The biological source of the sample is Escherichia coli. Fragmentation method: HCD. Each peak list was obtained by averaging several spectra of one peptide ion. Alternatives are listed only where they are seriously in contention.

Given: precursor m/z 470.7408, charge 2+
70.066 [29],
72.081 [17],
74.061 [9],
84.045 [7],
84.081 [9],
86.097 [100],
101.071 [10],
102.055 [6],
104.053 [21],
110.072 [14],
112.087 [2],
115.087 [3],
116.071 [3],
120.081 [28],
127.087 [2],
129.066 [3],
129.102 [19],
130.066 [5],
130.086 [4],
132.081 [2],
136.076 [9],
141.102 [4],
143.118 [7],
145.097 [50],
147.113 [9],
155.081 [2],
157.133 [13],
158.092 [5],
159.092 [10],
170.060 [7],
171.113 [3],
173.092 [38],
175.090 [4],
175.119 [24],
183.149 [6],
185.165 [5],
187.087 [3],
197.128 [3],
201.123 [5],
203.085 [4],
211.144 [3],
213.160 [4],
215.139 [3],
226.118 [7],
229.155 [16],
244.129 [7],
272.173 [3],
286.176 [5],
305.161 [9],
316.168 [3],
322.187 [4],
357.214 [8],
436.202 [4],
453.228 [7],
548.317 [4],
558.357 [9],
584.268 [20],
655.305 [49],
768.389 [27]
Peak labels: 175.119 = y1 +R; 322.187 = y2 +F; 453.228 = y3 +M; 584.268 = y4 +M; 655.305 = y5 +A; 768.389 = y6 +I; 173.092 = b2 +TA; 286.176 = b3 +I; 357.214 = b4 +A; 158.092 = y1-NH3; 305.161 = y2-NH3; 436.202 = y3-NH3; 155.081 = b2-H2O; 74.061 = a1; 145.097 = a2; 175.090 = AM-CO internal; 203.085 = AM internal; 316.168 = IAM internal; 86.097 = Imm-L/I; 104.053 = Imm-M; 112.087 = Imm-R-NH3; 120.081 = Imm-F
Possible peptides: {"TAIAMMFR": "99%"}
Mods: none
Backbone bonds with an ion: 6 of 7
Protein match: Type I restriction enzyme EcoKI endonuclease subunit (hsdR, P08956)